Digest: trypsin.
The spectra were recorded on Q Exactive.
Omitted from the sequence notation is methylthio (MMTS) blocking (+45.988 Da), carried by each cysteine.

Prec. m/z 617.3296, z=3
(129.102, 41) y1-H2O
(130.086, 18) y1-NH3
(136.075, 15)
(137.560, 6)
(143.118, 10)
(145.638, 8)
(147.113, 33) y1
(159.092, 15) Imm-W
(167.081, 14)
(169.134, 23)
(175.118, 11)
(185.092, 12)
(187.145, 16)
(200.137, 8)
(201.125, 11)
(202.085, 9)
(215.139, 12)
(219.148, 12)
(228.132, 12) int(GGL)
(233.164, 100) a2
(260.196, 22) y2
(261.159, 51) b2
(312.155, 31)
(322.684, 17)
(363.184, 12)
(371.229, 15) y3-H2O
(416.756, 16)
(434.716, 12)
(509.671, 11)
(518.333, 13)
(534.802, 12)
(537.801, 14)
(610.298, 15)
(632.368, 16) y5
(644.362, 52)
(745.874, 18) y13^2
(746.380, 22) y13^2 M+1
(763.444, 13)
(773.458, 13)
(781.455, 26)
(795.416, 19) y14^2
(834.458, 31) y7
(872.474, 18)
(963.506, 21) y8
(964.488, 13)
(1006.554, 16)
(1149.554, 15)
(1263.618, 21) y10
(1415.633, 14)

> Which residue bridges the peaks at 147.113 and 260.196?
Observed 113.083, residue mass 113.084, matched to leucine or isoleucine (L/I).

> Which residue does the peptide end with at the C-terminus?
K, lysine.

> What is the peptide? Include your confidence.
LFVGGLNWETTDKELK
Conf.: 0.99